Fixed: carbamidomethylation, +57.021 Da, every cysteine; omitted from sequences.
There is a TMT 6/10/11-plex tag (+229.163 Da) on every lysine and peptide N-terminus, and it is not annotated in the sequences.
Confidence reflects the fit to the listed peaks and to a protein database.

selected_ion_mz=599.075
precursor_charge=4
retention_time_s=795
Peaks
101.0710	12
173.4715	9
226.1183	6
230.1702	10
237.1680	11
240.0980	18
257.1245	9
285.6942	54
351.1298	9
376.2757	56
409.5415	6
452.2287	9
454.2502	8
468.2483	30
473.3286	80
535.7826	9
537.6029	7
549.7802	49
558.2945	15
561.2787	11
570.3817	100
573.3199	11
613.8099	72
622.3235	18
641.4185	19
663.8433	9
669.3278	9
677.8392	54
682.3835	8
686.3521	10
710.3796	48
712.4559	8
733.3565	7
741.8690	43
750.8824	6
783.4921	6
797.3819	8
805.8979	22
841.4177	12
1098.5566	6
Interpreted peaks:
101.0710	imm. Q
226.1183	int PQ
230.1702	whole tag
237.1680	y2(2+)
257.1245	int QQ
285.6942	y3(2+)
376.2757	y1
468.2483	b6(2+)
473.3286	y2
549.7802	b7(2+)
570.3817	y3
573.3199	b3
613.8099	b8(2+)
641.4185	y4
669.3278	b9-NH3(2+)
677.8392	b9(2+)
682.3835	a4
710.3796	b4
712.4559	y5
733.3565	b10-NH3(2+)
741.8690	b10(2+)
783.4921	y6
797.3819	b11-NH3(2+)
805.8979	b11(2+)
841.4177	b12(2+)
1098.5566	b7
Suggested sequence: QSQHPQYQQQQAAAPPK
Confidence: very high, 99%
Other possibilities: none
Elemental formula: C99[13C]8H167N29[15N]2O31
Cleavages seen: 13 of 16
Source protein: Pseudouridylate synthase-like protein (CTHT_0004770, G0RXY9)
Organism: Chaetomium thermophilum
Observed mass: 2392.271 Da
Stretches of unproven order: Q1-Q3, P5-Q6

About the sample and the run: Organism(s): Thermochaetoides thermophila. Sample conditions: strain: CGMCC 3.17990; material: mycelium; medium: CCM medium; time: 3 days growth; temperature: 30, 50 and 55 °C mixed in one TMT set; fraction: 1. Digestion was done with trypsin. The measurements used Q Exactive Plus as the mass spectrometer and HCD for fragmentation.